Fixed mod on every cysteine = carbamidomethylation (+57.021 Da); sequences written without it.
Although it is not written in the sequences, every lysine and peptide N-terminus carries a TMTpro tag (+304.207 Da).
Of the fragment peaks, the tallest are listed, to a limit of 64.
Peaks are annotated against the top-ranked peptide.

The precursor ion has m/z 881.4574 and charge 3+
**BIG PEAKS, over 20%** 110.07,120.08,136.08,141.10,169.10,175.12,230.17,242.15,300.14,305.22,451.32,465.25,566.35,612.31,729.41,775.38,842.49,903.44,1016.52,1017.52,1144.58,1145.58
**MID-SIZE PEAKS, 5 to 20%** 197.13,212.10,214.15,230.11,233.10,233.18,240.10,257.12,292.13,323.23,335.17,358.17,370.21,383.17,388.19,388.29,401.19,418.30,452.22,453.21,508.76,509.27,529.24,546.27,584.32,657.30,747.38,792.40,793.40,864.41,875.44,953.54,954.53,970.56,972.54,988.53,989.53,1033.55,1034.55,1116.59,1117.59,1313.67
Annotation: y1 = 451.32, y2 = 566.35, y3 = 729.41, y4 = 842.49, y5 = 970.56, b1 = 465.25, b2 = 612.31, b3 = 775.38, b4 = 903.44, b5 = 1016.52, b6 = 1144.58, y8-NH3 = 1313.67, a2 = 584.32, a3 = 747.38, a4 = 875.44, a5 = 988.53, a6 = 1116.59, int. PA-CO = 141.10, int. PA = 169.10, int. TQ-H2O = 212.10, int. QL-CO = 214.15, int. TQ = 230.11, int. MT = 233.10, int. QL = 242.15, int. QQ = 257.12, int. YQ = 292.13, int. PAM = 300.14, int. TQQ = 358.17, int. QLQ = 370.21, int. PAMT = 401.19, int. PAMTQ = 529.24, int. PAMTQQ = 657.30, F immonium = 120.08, Y immonium = 136.08, intact tag = 305.22, a5 isotope = 989.53, b5 isotope = 1017.52, a6 isotope = 1117.59, b6 isotope = 1145.58
Putative peptide: CFYQLQPAMTQQIYDK
Chance of being right: 99%
Competing matches: none
Mods: only the fixed ones | Molecular formula: C107[13C]14H186N24[15N]4O33S2 | Explained intensity: 80% | Cleavages seen: 11 of 15 | Source protein: Polyamine-modulated factor 1 (PMF1, Q6P1K2) | Species: Homo sapiens

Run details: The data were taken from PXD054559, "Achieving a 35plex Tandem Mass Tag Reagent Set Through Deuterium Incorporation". The material is from Homo sapiens. The sample: material: cells. Cleavage enzyme: trypsin. Method used for fragmentation: HCD.